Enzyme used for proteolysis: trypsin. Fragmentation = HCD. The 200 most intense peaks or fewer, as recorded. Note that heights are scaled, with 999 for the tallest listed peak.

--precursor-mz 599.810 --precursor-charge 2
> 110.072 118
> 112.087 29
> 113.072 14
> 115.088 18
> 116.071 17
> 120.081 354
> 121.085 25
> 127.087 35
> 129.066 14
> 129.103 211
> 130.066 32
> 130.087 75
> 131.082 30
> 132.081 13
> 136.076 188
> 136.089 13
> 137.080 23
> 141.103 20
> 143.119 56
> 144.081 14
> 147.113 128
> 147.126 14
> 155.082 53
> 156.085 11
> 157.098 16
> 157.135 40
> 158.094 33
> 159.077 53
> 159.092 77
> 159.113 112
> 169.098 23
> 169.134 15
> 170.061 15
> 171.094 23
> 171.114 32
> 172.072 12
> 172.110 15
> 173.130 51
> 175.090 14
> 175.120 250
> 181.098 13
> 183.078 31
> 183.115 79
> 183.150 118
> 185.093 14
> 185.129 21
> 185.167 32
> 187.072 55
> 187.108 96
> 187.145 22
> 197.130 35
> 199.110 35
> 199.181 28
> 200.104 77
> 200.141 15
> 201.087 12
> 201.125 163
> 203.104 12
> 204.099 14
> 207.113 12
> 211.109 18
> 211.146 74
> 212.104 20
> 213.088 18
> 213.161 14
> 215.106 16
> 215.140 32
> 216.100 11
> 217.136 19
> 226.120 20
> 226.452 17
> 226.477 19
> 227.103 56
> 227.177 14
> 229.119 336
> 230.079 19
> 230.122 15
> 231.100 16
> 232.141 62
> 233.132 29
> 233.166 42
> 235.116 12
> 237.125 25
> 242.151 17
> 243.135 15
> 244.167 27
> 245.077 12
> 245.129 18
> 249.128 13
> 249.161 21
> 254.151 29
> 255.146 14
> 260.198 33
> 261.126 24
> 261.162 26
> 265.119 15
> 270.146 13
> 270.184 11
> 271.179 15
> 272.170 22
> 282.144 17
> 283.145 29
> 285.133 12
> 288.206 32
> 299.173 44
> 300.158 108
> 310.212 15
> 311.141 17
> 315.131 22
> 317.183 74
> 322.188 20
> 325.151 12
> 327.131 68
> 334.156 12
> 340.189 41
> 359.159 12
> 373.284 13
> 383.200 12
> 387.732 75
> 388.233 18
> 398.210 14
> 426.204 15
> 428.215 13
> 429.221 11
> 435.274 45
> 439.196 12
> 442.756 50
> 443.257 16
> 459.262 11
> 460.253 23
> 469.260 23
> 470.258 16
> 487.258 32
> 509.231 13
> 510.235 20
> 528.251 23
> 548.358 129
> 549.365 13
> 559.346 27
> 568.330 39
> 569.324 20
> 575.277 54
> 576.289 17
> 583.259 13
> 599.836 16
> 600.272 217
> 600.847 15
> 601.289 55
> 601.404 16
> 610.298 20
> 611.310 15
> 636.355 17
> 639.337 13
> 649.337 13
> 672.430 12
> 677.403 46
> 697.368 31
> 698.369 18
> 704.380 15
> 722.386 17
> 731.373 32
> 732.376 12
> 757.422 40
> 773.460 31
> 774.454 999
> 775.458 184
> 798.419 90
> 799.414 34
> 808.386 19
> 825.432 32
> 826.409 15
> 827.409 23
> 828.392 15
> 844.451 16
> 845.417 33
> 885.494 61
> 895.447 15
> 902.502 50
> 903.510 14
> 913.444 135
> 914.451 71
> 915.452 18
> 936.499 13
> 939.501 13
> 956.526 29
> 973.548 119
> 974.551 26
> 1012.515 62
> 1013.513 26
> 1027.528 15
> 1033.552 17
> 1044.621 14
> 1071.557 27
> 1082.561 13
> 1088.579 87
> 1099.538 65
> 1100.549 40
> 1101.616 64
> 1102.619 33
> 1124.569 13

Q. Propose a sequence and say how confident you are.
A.
1) VSVDTEVFFR (prob. 0.99)

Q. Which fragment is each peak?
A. [(112.09, "R-NH3 immonium"), (120.08, "F immonium"), (121.09, "F immonium M+1"), (158.09, "y1-NH3"), (159.11, "a2"), (169.10, "b2-H2O"), (175.12, "y1"), (187.11, "b2"), (322.19, "y2"), (469.26, "y3"), (568.33, "y4"), (697.37, "y5"), (698.37, "y5 M+1"), (798.42, "y6"), (913.44, "y7"), (914.45, "y7 M+1"), (915.45, "y7 M+2"), (1012.52, "y8"), (1013.51, "y8 M+1"), (1099.54, "y9"), (1100.55, "y9 M+1")]

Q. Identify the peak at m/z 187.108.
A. That peak, m/z 187.108, is b2: the first 2 residues (VS), charge 1+.